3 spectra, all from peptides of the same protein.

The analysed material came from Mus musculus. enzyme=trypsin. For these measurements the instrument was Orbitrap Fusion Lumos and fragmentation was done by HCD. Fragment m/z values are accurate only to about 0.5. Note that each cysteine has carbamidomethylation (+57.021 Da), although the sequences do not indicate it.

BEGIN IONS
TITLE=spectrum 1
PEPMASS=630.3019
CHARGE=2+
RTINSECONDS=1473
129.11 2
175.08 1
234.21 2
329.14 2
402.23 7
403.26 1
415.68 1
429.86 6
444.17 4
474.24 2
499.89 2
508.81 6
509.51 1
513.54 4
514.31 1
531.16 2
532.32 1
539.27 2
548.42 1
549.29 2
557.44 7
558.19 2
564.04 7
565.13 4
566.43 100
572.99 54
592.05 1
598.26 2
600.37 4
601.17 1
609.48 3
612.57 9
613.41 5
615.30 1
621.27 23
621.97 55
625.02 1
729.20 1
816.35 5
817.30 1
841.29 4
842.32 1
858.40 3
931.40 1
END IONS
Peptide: DGRDREEPASK [confident]
Peak annotations:
129.11 y(1)-H2O
402.23 y(4)
403.26 y(4) isotope
429.86 b(7) 2+
444.17 b(4)
531.16 y(5)
572.99 y(10) 2+
600.37 b(5)
621.27 prec-H2O 2+
816.35 y(7)
817.30 y(7) isotope
841.29 b(7)-NH3
842.32 b(7)-NH3 isotope
858.40 b(7)

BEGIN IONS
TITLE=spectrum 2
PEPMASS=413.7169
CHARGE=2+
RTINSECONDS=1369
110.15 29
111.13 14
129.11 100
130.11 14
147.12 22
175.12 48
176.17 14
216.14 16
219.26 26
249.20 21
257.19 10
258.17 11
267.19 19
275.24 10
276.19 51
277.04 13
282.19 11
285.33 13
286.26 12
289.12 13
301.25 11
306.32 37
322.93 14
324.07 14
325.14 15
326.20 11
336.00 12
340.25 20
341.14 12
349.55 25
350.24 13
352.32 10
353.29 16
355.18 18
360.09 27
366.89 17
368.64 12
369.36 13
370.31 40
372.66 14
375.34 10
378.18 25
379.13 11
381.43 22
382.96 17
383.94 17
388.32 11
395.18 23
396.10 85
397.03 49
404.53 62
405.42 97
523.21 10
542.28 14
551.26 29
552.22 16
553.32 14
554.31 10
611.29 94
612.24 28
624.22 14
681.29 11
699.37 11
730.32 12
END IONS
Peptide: SKGGHAGGR [confident]
Peak annotations:
110.15 imm. H
175.12 y(1)
216.14 b(2)
289.12 y(3)
306.32 y(7) 2+
360.09 y(4)
370.31 y(8) 2+
404.53 prec-H2O 2+
611.29 y(7)
612.24 y(7) isotope

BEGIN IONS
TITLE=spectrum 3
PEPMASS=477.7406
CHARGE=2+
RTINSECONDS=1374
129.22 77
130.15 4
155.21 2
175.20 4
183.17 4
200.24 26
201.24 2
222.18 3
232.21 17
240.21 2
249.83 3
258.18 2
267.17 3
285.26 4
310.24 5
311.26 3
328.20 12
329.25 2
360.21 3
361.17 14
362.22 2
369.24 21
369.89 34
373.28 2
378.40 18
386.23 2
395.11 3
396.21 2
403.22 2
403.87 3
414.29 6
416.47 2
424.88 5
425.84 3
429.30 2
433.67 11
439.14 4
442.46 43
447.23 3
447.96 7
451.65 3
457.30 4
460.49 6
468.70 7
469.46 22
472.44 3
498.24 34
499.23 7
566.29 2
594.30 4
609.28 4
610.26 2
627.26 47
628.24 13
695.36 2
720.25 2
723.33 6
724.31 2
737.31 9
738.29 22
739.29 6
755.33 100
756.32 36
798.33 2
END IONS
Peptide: AKQEHEGR [confident]
Peak annotations:
175.20 y(1)
183.17 b(2)-NH3
200.24 b(2)
232.21 y(2)
310.24 b(3)-H2O
328.20 b(3)
361.17 y(3)
362.22 y(3) isotope
369.24 y(6)-H2O 2+
378.40 y(6) 2+
439.14 b(4)-H2O
442.46 y(7) 2+
457.30 b(4)
468.70 prec-H2O 2+
498.24 y(4)
499.23 y(4) isotope
594.30 b(5)
609.28 y(5)-H2O
627.26 y(5)
628.24 y(5) isotope
723.33 b(6)
724.31 b(6) isotope
737.31 y(6)-H2O
738.29 y(6)-NH3
739.29 y(6)-NH3 isotope
755.33 y(6)
756.32 y(6) isotope

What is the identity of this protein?
Lupus La protein homolog (Ssb, P32067).

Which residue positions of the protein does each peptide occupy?
AKQEHEGR (207-214), SKGGHAGGR (330-338), DGRDREEPASK (394-404).

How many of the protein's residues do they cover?
28 out of 415 residues (7%).